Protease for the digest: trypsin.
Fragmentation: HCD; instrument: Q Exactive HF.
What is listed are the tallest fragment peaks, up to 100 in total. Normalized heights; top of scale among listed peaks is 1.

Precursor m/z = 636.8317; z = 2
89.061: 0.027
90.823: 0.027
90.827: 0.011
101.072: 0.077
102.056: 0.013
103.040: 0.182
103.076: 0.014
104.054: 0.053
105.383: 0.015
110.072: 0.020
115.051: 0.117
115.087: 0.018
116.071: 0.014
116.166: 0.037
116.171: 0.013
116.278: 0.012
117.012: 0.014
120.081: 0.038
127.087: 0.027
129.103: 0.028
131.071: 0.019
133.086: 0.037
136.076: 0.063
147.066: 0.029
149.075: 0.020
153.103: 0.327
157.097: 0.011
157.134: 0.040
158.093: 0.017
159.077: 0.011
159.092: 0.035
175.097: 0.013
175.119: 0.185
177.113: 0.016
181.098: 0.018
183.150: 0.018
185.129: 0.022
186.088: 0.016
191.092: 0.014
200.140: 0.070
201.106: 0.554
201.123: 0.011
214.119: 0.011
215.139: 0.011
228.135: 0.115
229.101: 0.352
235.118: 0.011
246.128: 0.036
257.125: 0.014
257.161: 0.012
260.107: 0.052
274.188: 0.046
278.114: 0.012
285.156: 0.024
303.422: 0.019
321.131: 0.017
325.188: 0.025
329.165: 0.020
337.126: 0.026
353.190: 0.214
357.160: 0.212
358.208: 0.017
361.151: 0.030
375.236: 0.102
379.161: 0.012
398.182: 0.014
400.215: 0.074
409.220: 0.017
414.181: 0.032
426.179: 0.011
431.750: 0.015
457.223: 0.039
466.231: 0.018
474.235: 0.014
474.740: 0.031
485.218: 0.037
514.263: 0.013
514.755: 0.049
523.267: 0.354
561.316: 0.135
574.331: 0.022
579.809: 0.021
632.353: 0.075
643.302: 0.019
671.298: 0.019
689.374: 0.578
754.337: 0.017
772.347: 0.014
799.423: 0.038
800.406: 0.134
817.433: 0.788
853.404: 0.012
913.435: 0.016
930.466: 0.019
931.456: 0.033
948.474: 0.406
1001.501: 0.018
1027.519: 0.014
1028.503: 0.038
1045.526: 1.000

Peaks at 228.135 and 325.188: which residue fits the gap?
Gap: 97.053 | Match: proline (P) | Residue mass: 97.053

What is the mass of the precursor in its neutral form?
1271.649 Da, i.e. (m/z − 1.00728) × 2.

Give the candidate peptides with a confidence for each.
1. (carb)-AIPMQGAWTVR	fairly high

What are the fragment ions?
| m/z | ion |
|---|---|
| 101.072 | imm Q |
| 104.054 | imm M |
| 115.051 | b1 |
| 158.093 | y1-NH3 |
| 159.092 | imm W |
| 175.119 | y1 |
| 186.088 | internal QG |
| 200.140 | a2 |
| 201.106 | internal PM-CO |
| 201.123 | internal TV |
| 228.135 | b2 |
| 229.101 | internal PM |
| 257.125 | internal QGA |
| 257.161 | y2-NH3 |
| 260.107 | internal MQ |
| 274.188 | y2 |
| 325.188 | b3 |
| 357.160 | internal PMQ |
| 358.208 | y3-NH3 |
| 375.236 | y3 |
| 400.215 | y7-H2O^2 |
| 409.220 | y7^2 |
| 414.181 | internal PMQG |
| 466.231 | y8-NH3^2 |
| 474.740 | y8^2 |
| 485.218 | internal PMQGA |
| 514.263 | y9-H2O^2 |
| 514.755 | y9-NH3^2 |
| 523.267 | y9^2 |
| 561.316 | y4 |
| 579.809 | y10^2 |
| 632.353 | y5 |
| 671.298 | internal PMQGAW |
| 689.374 | y6 |
| 799.423 | y7-H2O |
| 800.406 | y7-NH3 |
| 817.433 | y7 |
| 930.466 | y8-H2O |
| 948.474 | y8 |
| 1027.519 | y9-H2O |
| 1028.503 | y9-NH3 |
| 1045.526 | y9 |

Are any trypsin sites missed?
There are none.